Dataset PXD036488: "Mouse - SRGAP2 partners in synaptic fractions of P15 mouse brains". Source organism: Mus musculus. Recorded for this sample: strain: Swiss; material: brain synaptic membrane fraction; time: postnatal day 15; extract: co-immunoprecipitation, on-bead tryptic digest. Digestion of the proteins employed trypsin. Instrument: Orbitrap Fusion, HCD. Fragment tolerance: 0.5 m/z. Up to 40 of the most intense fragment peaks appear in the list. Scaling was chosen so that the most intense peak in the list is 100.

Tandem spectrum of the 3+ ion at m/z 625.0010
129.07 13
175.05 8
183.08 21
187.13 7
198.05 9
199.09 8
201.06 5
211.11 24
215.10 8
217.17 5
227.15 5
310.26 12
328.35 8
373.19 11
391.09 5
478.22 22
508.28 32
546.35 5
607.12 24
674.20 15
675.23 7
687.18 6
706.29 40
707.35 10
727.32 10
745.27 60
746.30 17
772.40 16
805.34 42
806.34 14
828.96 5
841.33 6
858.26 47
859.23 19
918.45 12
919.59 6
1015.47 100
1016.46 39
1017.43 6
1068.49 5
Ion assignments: y1 +R 175.05 | y3 +CI 391.09 | y5 +ES 607.12 | y6 +V 706.29 | y7 +V 805.34 | y8 +L 918.45 | y9 +P 1015.47 | y9++ 508.28 | b2++ +KQ 129.07 | b5 +DSS 546.35 | b6 +Q 674.20 | b7 +A 745.27 | b8 +I 858.26 | b10 +PL 1068.49 | b7-H2O 727.32 | b7++ or y3-H2O 373.19 | y4 or b9++ 478.22 | b6 M+1 675.23 | y6 M+1 707.35 | b7 M+1 746.30 | y7 M+1 806.34 | b8 M+1 859.23 | y8 M+1 919.59 | y9 M+1 1016.46
Proposed peptide: KQDSSQAIPLVVESCIR (99%)
PTMs: none
Explained intensity: 79%
Protein: SLIT-ROBO Rho GTPase-activating protein 2 (Srgap2, Q91Z67)
Organism: Mus musculus
Precursor neutral mass: 1871.981 Da